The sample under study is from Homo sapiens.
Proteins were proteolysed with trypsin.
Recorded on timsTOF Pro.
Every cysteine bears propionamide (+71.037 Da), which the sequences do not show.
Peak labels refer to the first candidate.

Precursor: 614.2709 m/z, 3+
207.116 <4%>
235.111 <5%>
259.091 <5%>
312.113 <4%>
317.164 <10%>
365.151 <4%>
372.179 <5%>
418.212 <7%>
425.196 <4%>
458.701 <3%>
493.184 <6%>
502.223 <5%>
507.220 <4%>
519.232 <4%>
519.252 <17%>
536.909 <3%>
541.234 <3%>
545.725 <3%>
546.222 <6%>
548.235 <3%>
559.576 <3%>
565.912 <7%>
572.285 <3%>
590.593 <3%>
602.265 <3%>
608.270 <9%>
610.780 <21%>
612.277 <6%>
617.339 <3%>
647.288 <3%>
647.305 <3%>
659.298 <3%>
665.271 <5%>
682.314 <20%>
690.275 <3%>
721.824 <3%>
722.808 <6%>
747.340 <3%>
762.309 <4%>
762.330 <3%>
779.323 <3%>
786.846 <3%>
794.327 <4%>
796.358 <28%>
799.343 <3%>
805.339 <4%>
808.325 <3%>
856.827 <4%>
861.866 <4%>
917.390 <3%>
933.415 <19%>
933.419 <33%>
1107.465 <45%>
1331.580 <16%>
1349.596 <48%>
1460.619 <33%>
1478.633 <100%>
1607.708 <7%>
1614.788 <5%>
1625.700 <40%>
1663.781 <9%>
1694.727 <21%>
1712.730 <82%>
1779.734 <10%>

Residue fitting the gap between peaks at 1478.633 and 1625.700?
Here the gap is 147.067, a match for phenylalanine (F) with its residue mass of 147.068.

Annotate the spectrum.
- internal EE, 259.09
- internal CH, 312.11
- internal EEL, 372.18
- internal LCH, 425.20
- y7-NH3^2, 458.70
- y4-NH3, 502.22
- internal NYTQ, 507.22
- y4, 519.25
- y8-NH3^2, 545.73
- internal EELC, 546.22
- y9-NH3^2, 602.27
- precursor-H2O^3, 608.27
- y9^2, 610.78
- y5, 682.31
- y6, 796.36
- y7, 933.42
- y8, 1107.47
- y10-H2O, 1331.58
- y10, 1349.60
- y11-H2O, 1460.62
- y11, 1478.63
- y12, 1625.70
- y13-H2O, 1694.73
- y13, 1712.73

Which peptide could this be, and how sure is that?
GASFEELCHNYTQDR - almost certain, 99%

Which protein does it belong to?
Unconventional myosin-XVIIIa (MYO18A, Q92614), residues 804 to 818.

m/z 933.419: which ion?
m/z 933.419 corresponds to y7, i.e. the last 7 residues (HNYTQDR), charge 1+.